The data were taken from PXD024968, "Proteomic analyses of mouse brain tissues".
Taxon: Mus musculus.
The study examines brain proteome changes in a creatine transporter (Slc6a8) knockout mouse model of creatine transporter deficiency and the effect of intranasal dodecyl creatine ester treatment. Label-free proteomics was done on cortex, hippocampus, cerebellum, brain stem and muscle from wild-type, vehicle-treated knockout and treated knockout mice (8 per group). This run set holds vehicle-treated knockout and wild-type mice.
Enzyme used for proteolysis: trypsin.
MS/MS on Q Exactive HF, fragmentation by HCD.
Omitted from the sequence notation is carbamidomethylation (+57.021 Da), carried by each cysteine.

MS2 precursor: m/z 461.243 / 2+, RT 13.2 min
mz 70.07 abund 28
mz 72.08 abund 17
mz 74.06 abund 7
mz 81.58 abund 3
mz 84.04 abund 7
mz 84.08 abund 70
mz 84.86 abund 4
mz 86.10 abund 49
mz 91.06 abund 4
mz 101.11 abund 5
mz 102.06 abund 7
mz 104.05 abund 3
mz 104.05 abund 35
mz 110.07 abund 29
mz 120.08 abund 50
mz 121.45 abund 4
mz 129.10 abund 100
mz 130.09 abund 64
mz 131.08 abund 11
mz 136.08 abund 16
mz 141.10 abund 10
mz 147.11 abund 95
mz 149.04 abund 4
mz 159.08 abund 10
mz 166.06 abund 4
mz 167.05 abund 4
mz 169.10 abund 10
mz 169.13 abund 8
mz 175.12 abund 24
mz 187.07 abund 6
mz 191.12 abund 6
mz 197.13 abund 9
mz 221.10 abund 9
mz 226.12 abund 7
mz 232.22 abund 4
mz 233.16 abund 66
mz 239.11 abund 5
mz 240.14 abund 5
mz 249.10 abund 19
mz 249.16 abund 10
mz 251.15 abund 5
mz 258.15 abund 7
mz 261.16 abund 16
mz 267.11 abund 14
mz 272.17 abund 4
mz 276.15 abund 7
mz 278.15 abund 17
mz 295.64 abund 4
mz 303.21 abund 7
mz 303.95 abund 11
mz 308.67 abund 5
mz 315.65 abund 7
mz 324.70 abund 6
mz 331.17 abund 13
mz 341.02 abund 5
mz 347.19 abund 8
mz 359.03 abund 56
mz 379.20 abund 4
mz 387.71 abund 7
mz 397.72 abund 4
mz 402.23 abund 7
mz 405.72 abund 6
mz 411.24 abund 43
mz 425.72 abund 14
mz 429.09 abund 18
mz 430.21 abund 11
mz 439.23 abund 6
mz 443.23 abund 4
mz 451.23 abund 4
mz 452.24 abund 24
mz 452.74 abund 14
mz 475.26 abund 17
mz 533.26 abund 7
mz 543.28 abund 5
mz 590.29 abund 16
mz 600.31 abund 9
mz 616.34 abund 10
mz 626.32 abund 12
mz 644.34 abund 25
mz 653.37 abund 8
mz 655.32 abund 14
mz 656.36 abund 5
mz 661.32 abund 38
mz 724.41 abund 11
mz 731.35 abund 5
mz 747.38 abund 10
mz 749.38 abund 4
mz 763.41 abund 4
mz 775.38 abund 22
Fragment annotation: 147.11 is y1; 278.15 is y2; 379.20 is y3; 324.70 is y5^2; 763.41 is y6; 425.72 is y7^2; 159.08 is b2; 430.21 is b4; 543.28 is b5; 644.34 is b6; 775.38 is b7; 129.10 is y1-H2O; 130.09 is y1-NH3; 475.26 is y4-NH3; 626.32 is b6-H2O; 131.08 is a2; 616.34 is a6; 747.38 is a7; 452.24 is precursor-H2O^2; 452.74 is precursor-NH3^2; 74.06 is T immonium; 84.08 is K-NH3 immonium; 86.10 is L/I immonium; 101.11 is K immonium; 104.05 is M immonium
Top candidate: ASDRLTMK (almost certain, 99%)
Calculated monoisotopic mass: 920.4750 Da | Matched intensity: 45% | Cleavages seen: 7 of 7 | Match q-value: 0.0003 | Protein: Titin (Ttn, A2ASS6) | Species: Mus musculus | Neutral mass: 920.471 Da | Order not shown by the fragments: none